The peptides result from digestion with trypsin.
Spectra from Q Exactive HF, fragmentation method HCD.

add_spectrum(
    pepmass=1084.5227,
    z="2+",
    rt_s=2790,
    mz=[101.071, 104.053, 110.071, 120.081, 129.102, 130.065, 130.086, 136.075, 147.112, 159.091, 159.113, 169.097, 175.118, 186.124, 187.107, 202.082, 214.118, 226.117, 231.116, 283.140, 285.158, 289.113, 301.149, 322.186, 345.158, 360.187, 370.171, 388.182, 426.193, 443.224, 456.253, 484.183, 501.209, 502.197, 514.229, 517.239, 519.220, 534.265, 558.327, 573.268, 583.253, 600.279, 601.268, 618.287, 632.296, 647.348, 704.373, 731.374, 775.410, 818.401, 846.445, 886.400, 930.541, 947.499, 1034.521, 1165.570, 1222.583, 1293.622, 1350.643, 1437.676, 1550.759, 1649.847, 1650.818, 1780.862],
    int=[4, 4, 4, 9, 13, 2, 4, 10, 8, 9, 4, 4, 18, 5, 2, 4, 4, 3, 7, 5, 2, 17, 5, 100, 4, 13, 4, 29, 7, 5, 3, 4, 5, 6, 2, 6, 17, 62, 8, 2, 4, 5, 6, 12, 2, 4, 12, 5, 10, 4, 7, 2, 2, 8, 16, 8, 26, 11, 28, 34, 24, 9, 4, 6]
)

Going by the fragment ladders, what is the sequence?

The precursor at m/z 1084.5227 with charge 2+ has a neutral mass of 2167.031 Da.

Reading from the C-terminal end, the y series starts at water plus a proton (19.018):
y1 175.118: +156.100 = R
y2 322.186: +147.068 = F
y4 534.265: +212.079 = maybe D + P; order not shown
y5 647.348: +113.083 = L/I
y6 704.373: +57.025 = G
y7 775.410: +71.037 = A
y8 846.445: +71.035 = A
y9 947.499: +101.054 = T
y10 1034.521: +87.022 = S
y11 1165.570: +131.049 = M
y12 1222.583: +57.013 = G
y13 1293.622: +71.039 = A
y14 1350.643: +57.021 = G
y15 1437.676: +87.033 = S
y16 1550.759: +113.083 = L/I
y18 1780.862: +230.103 = maybe E + T, or M + V; order not shown
What remains between the final y ion and the whole peptide (MH+)? 387.18 = a gap that this step does not resolve

b series, N-terminal end first, starting from the mass of a proton (1.007):
b ion 289.113: +288.106 = a gap that this step does not resolve
b ion 388.182: +99.069 = V
b ion 519.220: +131.038 = M
b ion 618.287: +99.067 = V
b ion 731.374: +113.087 = L/I
b ion 818.401: +87.027 = S

From these steps alone: <288.106>VMVLSGAGMSTAAGL<212.079>FR. Mass does not tell L from I, so L stands for either.

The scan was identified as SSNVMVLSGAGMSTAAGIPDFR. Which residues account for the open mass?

288.106 Da is SSN, whose residues add up to 288.107.
212.079 Da is PD, whose residues add up to 212.080.
Peptide mass: 2167.040 Da (calculated).

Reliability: confident
Peaks accounted for:
m/z 322.186: y2
m/z 534.265: y4
m/z 1437.676: y15
m/z 388.182: b4
m/z 1350.643: y14
m/z 1222.583: y12
m/z 1550.759: y16
m/z 175.118: y1
m/z 289.113: b3
m/z 519.220: b5
m/z 1034.521: y10
m/z 360.187: a4
m/z 704.373: y6
m/z 618.287: b6
m/z 1293.622: y13
m/z 775.410: y7
m/z 120.081: immonium F
m/z 1165.570: y11
m/z 947.499: y9
m/z 846.445: y8
m/z 231.116: internal VM
m/z 517.239: y4-17
m/z 1780.862: y18
m/z 601.268: b6-17
m/z 502.197: b5-17
m/z 501.209: b5-18
m/z 731.374: b7
m/z 301.149: internal SNV
m/z 600.279: b6-18
m/z 186.124: internal NV-28
m/z 283.140: internal SNV-18
m/z 345.158: internal NVM
m/z 370.171: b4-18
m/z 214.118: internal NV
m/z 647.348: y5
m/z 104.053: immonium M
m/z 202.082: internal SN
m/z 818.401: b8